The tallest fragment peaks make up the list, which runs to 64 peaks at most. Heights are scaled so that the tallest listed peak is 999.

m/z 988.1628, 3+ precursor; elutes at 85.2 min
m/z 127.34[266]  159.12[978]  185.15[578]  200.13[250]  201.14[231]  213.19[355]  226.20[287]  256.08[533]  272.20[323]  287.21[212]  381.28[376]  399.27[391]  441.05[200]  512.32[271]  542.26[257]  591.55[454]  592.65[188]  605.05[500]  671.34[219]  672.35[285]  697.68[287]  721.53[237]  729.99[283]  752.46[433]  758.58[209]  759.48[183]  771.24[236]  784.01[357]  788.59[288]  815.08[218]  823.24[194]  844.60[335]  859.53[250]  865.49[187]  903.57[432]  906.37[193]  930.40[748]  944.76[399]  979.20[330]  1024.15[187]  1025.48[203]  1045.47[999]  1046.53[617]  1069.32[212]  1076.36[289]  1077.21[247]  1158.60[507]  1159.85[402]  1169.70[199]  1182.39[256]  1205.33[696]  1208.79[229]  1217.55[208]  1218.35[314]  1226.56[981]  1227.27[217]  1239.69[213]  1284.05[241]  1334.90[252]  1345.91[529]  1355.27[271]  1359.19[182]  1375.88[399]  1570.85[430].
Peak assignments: 1045.47 [y9], 1226.56 [y22²⁺], 159.12 [imm(W)], 930.40 [y8], 1046.53 [y9 M+1], 185.15 [a2], 1158.60 [y10], 1375.88 [y24²⁺], 399.27 [b3], 381.28 [b3-H2O], 213.19 [b2], 844.60 [b15-H2O²⁺], 1076.36 [y19²⁺], 697.68 [b12²⁺], 512.32 [b4], 542.26 [y4], 859.53 [y7], 200.13 [b3²⁺], 671.34 [y5], 1239.69 [y11-H2O], 865.49 [b8-H2O]
Possible sequences:
- LVWLDNAATTHK[Carbamyl]PQSVIDATSEFYGR	0.80
- other	0.20
Neutral mass: 2961.467 Da

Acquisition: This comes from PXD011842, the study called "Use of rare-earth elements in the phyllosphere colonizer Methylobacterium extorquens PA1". Organism: Methylorubrum extorquens PA1. Sample conditions: strain: PA1; material: bacterial cells. The digestion used trypsin. Spectra were acquired by HCD fragmentation; the instrument was Orbitrap Fusion. The fragment scans are low resolution (about ±0.5 m/z).